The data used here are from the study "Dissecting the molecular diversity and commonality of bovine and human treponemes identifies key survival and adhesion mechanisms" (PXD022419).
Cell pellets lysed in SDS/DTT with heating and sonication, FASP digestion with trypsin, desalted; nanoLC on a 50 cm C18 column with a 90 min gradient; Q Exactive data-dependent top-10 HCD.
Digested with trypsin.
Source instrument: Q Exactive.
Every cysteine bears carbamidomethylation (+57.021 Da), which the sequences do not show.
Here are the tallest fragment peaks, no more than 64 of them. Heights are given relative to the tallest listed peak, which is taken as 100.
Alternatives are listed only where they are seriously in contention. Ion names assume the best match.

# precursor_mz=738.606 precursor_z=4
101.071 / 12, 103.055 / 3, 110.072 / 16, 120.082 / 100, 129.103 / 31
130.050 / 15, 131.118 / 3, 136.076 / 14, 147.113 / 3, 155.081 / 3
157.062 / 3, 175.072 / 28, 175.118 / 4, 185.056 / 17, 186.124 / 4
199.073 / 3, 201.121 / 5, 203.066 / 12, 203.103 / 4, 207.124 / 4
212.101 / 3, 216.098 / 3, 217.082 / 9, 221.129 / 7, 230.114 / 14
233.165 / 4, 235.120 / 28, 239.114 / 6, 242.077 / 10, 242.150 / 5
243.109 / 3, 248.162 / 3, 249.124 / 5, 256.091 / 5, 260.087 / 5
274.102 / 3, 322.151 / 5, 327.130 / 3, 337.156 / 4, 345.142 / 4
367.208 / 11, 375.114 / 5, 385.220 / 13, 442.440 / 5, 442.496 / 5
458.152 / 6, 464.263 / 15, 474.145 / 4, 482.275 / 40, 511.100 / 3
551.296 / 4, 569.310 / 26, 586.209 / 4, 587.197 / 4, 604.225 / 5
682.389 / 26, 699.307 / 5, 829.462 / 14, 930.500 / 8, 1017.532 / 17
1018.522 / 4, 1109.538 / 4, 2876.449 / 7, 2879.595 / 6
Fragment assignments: {"y1 +K": 147.113, "y2 +T": 248.162, "y3 +H": 385.220, "y4 +P": 482.275, "y5 +S": 569.310, "y6 +L": 682.389, "y7 +F": 829.462, "y8 +T": 930.500, "y9 +S": 1017.532, "b2 +DS": 203.066, "b3 +G": 260.087, "b4 +D": 375.114, "b6 +TQ": 604.225, "y1-H2O": 129.103, "y3-H2O": 367.208, "y4-H2O": 464.263, "y5-H2O": 551.296, "y19-NH3++": 1109.538, "b2-H2O": 185.056, "b3-H2O": 242.077, "b5-H2O": 458.152, "b6-H2O": 586.209, "b6-NH3": 587.197, "b7-H2O": 699.307, "a2": 175.072, "DT-H2O internal": 199.073, "PH-CO internal": 207.124, "DT internal": 217.082, "TF-CO internal": 221.129, "TQ internal": 230.114, "PH internal": 235.120, "HT internal": 239.114, "QL internal": 242.150, "QN internal": 243.109, "TF internal": 249.124, "GDT-H2O internal": 256.091, "GDT internal": 274.102, "SPH internal": 322.151, "DTQ-H2O internal": 327.130, "DTQ internal": 345.142, "NEDD internal": 474.145, "imm(Q)": 101.071, "imm(H)": 110.072, "imm(F)": 120.082}
Candidates:
- DSGDTQLQNEDDVKEFLSTFLSPHTK 99%
Mods: none; Explained intensity: 84%; Cleavages seen: 13 of 25; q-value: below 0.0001; Protein match: CheR methyltransferase, SAM binding domain protein (cheR, A0A0B7GXL6); Precursor neutral mass: 2950.395 Da; Residues the ladder does not order: D1-S2, T5-Q6, L7-L17